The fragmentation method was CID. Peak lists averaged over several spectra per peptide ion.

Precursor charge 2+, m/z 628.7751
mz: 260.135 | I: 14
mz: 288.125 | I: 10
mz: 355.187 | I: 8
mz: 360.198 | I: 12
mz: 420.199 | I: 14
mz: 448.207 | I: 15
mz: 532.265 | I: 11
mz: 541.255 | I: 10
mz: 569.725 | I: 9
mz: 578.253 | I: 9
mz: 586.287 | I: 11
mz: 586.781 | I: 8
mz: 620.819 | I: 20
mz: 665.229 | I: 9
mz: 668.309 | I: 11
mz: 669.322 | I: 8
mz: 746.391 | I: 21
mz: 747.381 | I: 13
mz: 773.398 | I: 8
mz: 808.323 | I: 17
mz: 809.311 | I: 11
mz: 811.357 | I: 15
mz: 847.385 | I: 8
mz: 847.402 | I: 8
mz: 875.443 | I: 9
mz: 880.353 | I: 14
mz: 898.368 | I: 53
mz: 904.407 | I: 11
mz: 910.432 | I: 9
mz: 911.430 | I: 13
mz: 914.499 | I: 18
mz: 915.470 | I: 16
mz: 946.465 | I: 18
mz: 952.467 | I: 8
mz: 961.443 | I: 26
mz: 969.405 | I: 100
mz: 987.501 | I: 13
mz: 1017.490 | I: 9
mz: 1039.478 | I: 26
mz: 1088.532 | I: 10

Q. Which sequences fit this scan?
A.
#1 TWAN[Deamidated]DTFGSEK 0.99

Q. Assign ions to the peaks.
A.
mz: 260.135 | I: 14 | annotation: a2
mz: 288.125 | I: 10 | annotation: b2
mz: 355.187 | I: 8 | annotation: unassigned
mz: 360.198 | I: 12 | annotation: unassigned
mz: 420.199 | I: 14 | annotation: y4
mz: 448.207 | I: 15 | annotation: unassigned
mz: 532.265 | I: 11 | annotation: unassigned
mz: 541.255 | I: 10 | annotation: unassigned
mz: 569.725 | I: 9 | annotation: y10-NH3 2+
mz: 578.253 | I: 9 | annotation: y10 2+
mz: 586.287 | I: 11 | annotation: unassigned
mz: 586.781 | I: 8 | annotation: unassigned
mz: 620.819 | I: 20 | annotation: unassigned
mz: 665.229 | I: 9 | annotation: unassigned
mz: 668.309 | I: 11 | annotation: y6
mz: 669.322 | I: 8 | annotation: y6 iso1
mz: 746.391 | I: 21 | annotation: unassigned
mz: 747.381 | I: 13 | annotation: unassigned
mz: 773.398 | I: 8 | annotation: unassigned
mz: 808.323 | I: 17 | annotation: unassigned
mz: 809.311 | I: 11 | annotation: unassigned
mz: 811.357 | I: 15 | annotation: unassigned
mz: 847.385 | I: 8 | annotation: unassigned
mz: 847.402 | I: 8 | annotation: unassigned
mz: 875.443 | I: 9 | annotation: unassigned
mz: 880.353 | I: 14 | annotation: y8-H2O
mz: 898.368 | I: 53 | annotation: y8
mz: 904.407 | I: 11 | annotation: unassigned
mz: 910.432 | I: 9 | annotation: unassigned
mz: 911.430 | I: 13 | annotation: unassigned
mz: 914.499 | I: 18 | annotation: unassigned
mz: 915.470 | I: 16 | annotation: unassigned
mz: 946.465 | I: 18 | annotation: unassigned
mz: 952.467 | I: 8 | annotation: unassigned
mz: 961.443 | I: 26 | annotation: unassigned
mz: 969.405 | I: 100 | annotation: y9
mz: 987.501 | I: 13 | annotation: unassigned
mz: 1017.490 | I: 9 | annotation: unassigned
mz: 1039.478 | I: 26 | annotation: unassigned
mz: 1088.532 | I: 10 | annotation: unassigned